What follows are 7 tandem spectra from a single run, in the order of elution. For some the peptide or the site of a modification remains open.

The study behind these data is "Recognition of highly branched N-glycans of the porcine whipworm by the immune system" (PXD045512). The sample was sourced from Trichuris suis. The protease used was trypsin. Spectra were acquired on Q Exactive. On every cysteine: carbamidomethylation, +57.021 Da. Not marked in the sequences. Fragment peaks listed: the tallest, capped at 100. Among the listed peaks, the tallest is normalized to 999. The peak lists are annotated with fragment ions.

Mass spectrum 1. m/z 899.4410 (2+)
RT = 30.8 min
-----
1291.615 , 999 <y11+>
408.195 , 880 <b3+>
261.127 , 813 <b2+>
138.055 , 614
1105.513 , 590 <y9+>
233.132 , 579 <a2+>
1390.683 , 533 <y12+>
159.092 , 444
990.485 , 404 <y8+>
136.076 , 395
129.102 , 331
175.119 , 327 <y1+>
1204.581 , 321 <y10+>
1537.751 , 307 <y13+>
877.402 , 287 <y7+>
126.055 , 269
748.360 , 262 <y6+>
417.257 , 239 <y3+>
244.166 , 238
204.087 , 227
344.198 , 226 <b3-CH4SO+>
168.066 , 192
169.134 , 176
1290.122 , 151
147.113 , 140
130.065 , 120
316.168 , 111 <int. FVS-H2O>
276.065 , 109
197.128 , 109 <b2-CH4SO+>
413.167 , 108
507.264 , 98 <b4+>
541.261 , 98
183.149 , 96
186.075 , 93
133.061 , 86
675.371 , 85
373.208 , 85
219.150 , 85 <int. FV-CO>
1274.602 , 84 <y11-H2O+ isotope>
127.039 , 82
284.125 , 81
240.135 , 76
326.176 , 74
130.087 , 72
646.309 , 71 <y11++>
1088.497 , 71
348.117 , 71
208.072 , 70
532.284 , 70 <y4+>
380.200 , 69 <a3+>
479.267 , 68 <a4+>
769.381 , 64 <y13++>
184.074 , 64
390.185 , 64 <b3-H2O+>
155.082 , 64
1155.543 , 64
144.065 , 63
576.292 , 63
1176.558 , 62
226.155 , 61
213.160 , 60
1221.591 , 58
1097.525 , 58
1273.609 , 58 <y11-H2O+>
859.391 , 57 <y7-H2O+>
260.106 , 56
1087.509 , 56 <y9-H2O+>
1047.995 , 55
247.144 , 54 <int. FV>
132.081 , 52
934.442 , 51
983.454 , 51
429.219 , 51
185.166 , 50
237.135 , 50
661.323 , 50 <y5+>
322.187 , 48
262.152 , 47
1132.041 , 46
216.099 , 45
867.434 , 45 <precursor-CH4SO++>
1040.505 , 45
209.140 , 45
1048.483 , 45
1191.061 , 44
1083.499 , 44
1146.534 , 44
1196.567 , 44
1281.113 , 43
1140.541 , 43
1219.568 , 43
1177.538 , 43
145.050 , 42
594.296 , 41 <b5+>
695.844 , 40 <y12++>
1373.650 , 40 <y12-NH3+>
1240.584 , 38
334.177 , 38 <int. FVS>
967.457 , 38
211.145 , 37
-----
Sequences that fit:
#1 M[+15.9949]LFVSVDIESEDNKR, 99%

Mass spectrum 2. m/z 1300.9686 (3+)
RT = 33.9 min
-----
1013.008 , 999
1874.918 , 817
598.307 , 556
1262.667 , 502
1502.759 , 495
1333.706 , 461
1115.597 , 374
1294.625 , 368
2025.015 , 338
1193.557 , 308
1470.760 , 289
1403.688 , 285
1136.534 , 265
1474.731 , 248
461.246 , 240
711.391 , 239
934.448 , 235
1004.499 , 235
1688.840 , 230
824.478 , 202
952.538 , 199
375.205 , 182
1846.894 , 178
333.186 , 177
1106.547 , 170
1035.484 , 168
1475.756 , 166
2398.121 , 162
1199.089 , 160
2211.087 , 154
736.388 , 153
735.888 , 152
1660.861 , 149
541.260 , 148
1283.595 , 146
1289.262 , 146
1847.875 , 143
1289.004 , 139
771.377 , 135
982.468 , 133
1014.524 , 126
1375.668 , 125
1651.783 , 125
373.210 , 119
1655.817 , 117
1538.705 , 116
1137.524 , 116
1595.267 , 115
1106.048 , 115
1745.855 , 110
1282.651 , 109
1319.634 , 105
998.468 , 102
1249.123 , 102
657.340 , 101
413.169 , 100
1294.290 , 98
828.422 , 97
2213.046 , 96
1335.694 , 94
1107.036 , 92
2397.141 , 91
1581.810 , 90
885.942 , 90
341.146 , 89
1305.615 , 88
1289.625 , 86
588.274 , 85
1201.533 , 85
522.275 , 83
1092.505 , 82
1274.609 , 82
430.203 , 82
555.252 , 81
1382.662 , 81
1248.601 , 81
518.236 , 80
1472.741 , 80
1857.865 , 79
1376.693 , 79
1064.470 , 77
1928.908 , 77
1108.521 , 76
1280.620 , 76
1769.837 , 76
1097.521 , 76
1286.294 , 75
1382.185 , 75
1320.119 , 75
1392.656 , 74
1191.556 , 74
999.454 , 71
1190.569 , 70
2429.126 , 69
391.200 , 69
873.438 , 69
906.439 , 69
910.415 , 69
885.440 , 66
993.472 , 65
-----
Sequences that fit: unknown

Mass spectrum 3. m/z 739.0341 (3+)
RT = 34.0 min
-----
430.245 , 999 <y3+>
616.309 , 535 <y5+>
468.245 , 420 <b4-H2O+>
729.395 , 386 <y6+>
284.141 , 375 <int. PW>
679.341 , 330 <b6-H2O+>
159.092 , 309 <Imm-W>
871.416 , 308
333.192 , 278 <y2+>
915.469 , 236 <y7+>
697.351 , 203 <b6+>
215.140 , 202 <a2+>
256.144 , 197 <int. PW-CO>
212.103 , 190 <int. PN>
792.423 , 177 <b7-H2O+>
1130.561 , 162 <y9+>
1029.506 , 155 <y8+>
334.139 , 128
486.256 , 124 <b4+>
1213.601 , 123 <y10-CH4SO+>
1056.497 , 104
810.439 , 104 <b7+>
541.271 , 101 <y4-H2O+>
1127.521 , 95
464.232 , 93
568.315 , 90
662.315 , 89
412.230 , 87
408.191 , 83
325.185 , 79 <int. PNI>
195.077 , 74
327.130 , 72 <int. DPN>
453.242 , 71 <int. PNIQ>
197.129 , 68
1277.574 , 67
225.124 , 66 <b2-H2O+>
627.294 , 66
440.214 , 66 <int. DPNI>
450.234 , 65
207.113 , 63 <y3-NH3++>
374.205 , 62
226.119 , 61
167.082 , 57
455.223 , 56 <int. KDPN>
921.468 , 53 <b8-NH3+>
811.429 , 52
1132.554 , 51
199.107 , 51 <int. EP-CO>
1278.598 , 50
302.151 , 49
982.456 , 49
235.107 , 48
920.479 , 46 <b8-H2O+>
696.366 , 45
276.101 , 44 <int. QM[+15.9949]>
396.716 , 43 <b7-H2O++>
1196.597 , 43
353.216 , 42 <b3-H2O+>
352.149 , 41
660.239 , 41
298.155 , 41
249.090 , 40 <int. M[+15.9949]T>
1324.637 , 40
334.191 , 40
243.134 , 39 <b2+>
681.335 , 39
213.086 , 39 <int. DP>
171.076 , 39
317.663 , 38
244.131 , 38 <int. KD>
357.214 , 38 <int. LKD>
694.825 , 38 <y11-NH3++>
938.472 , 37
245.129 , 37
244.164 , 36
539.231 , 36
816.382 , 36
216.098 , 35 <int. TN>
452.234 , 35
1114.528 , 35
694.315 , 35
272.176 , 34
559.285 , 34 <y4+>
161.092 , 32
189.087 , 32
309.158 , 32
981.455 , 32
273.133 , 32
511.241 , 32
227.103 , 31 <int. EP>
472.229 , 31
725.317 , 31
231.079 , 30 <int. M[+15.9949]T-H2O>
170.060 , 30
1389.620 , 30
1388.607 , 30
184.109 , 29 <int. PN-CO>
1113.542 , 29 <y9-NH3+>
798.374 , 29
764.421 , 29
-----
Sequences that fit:
#1 ELKDPNIQM[+15.9949]TNWLGEPWK, 99%

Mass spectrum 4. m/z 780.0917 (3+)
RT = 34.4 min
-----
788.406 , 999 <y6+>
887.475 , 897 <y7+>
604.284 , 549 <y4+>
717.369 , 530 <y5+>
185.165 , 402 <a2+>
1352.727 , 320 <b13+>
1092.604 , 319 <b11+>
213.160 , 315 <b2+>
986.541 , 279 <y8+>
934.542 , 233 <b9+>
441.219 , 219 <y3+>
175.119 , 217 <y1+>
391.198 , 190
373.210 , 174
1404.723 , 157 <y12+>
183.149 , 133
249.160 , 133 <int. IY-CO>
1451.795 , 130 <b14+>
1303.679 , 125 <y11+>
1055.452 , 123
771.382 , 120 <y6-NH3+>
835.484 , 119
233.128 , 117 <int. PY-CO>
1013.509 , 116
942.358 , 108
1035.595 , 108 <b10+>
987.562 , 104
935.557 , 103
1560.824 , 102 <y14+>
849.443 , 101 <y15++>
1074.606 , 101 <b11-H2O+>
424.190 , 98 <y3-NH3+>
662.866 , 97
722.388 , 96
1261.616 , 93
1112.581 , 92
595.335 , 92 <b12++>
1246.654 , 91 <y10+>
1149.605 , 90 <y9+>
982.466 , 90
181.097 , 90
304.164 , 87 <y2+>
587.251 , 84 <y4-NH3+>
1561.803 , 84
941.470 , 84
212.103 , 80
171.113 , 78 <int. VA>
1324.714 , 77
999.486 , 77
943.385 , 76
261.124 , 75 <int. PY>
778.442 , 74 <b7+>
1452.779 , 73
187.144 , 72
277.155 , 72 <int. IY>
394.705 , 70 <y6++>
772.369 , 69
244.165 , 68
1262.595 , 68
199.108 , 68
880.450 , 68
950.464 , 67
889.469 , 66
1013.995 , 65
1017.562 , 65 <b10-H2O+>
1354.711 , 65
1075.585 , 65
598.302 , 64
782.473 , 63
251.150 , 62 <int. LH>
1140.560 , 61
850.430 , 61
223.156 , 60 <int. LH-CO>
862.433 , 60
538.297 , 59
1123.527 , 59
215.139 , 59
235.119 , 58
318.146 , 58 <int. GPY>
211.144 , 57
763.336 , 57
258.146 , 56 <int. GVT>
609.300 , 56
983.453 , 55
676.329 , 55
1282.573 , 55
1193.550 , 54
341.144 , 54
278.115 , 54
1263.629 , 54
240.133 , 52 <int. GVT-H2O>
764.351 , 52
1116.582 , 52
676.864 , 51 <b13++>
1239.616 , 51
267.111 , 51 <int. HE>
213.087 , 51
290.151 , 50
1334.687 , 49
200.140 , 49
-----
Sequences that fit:
#1 VLIDSLHGVTGPYVVAIYHER, 99%

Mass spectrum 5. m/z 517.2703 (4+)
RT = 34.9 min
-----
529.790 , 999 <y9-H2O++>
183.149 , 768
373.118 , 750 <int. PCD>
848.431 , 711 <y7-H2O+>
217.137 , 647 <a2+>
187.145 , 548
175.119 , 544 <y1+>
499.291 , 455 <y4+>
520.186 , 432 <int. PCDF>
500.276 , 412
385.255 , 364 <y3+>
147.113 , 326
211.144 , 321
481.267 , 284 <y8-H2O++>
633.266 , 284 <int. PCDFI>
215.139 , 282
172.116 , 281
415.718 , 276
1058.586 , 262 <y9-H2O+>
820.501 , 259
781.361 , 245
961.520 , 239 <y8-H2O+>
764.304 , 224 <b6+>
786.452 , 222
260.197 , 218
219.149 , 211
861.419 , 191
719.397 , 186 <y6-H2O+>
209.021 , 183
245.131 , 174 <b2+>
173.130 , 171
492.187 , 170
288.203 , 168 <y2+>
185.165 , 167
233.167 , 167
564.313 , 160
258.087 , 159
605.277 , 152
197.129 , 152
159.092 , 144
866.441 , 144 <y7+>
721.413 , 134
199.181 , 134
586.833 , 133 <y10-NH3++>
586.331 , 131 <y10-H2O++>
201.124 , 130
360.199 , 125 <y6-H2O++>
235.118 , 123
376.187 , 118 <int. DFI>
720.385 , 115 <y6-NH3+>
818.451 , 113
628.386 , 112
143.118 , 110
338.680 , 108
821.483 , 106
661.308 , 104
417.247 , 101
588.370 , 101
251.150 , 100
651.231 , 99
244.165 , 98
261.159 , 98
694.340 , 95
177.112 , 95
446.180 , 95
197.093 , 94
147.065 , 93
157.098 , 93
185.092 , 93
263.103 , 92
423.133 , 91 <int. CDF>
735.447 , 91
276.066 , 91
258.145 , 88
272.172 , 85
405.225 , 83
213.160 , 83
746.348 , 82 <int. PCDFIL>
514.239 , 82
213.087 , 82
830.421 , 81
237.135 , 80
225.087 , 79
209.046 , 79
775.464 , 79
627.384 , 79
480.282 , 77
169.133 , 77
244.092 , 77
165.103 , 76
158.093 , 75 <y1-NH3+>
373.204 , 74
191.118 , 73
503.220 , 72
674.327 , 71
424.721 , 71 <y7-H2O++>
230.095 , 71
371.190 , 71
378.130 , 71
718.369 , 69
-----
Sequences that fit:
#1 MIPCDFILPIETHNPIR, 90%

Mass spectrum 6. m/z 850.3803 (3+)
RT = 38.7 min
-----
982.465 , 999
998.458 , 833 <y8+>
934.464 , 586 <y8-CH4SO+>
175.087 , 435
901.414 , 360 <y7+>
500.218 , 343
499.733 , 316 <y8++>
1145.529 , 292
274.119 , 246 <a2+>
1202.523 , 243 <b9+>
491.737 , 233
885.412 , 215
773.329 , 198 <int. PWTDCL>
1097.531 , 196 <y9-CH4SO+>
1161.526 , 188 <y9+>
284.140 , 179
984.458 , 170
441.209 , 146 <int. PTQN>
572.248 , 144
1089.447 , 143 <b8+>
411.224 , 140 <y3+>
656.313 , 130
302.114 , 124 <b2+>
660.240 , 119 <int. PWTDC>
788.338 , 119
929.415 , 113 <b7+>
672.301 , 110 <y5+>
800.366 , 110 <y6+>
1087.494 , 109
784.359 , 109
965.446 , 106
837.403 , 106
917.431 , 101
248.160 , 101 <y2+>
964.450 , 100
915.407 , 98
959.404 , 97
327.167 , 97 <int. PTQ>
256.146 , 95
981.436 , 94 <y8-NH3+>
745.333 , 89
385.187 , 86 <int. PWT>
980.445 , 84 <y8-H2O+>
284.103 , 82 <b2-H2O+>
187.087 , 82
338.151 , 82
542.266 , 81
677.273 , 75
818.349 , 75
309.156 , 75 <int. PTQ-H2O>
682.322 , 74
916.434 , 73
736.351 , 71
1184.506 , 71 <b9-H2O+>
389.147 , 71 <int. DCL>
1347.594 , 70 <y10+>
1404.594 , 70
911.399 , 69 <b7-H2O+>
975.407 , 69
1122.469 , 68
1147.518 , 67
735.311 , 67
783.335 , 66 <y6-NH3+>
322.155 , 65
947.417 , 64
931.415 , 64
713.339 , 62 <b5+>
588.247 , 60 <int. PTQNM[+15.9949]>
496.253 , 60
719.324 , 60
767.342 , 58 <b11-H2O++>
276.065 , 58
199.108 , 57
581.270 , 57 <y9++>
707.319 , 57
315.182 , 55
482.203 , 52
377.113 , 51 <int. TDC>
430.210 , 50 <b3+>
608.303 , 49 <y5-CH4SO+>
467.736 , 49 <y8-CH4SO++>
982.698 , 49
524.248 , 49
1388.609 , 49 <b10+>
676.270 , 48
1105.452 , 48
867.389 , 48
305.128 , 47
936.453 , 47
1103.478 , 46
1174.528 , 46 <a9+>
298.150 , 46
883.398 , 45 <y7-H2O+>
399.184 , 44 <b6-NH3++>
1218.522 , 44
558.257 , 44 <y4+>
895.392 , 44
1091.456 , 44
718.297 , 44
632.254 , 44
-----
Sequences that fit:
#1 DWKPWTDCLWYPTQNM[+15.9949]YTK, 98%

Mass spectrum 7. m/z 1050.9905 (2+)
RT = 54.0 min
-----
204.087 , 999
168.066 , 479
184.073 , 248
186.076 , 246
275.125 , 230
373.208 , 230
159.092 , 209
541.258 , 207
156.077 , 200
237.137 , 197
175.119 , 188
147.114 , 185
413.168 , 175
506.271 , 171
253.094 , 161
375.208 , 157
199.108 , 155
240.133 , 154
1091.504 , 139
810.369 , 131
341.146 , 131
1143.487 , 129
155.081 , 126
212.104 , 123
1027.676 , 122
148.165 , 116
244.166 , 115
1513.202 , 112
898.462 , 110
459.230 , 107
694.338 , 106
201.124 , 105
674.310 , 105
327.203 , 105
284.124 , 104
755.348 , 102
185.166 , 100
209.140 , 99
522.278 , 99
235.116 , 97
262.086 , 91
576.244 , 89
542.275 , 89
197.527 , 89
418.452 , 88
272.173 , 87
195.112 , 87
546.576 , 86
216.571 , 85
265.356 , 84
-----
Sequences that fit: no reliable match